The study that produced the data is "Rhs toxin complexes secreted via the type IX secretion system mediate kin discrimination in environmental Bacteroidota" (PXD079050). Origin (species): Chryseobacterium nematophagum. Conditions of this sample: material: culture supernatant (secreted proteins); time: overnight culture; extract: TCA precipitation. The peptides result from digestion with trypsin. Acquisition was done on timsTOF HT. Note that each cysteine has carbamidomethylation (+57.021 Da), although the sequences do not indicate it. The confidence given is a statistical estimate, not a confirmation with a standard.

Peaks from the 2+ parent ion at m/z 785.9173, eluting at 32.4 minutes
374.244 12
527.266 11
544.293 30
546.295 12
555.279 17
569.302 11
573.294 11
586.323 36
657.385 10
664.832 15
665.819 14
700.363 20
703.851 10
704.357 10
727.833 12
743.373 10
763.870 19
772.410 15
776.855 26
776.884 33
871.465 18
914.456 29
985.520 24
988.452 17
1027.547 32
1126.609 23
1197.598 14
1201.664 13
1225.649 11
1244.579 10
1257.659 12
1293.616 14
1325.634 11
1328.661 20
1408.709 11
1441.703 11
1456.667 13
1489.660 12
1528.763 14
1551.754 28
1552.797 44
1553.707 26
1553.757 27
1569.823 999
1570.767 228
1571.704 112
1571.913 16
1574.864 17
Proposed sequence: KANMVLDVNPDQVK
Est. probability: 99%
Modifications: none
Calculated mass: 1569.8185 Da
Explained intensity: 15%
Bond coverage: 9 of 13
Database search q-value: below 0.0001
Measured neutral mass: 1569.820 Da
Order not shown by the fragments: K1-N3, P10-D11, V13-K14
Labelled peaks: 586.323: y(5), 1027.547: y(9), 544.293: b(5), 914.456: y(8), 985.520: b(9), 1126.609: y(10), 700.363: y(6), 871.465: b(8), 772.410: b(7), 1197.598: b(11), 1257.659: y(11), 374.244: y(3), 527.266: b(5)-17, 569.302: y(5)-17, 1325.634: b(12), 704.357: b(13)-17(2+), 703.851: b(13)-18(2+), 657.385: b(6)